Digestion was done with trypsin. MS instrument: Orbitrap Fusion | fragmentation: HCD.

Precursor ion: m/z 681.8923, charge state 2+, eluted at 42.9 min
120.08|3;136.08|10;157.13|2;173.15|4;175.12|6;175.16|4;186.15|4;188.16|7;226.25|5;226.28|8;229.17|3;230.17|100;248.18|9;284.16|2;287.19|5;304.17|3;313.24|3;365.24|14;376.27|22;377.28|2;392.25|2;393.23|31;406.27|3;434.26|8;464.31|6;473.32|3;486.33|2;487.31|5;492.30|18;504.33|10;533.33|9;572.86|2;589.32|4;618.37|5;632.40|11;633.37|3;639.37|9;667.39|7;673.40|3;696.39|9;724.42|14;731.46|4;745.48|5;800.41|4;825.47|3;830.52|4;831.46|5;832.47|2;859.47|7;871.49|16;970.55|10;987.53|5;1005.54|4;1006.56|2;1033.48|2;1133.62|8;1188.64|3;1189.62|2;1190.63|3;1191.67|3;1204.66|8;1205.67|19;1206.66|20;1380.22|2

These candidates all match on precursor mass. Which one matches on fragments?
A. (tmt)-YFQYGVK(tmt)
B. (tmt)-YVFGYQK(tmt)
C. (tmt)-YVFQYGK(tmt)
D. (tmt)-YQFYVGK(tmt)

B

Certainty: 99%
Fragment matches: F immonium (120.08) | Y immonium (136.08) | whole tag (230.17) | internal VFG (304.17) | a1+ (365.24) | y1+ (376.27) | b1+ (393.23) | a2+ (464.31) | y2-H2O+ (486.33) | y2-NH3+ (487.31) | b2+ (492.30) | y2+ (504.33) | b3+ (639.37) | y3+ (667.39) | b4+ (696.39) | y4+ (724.42) | a5+ (831.46) | b5+ (859.47) | y5+ (871.49) | y6+ (970.55) | b6+ (987.53)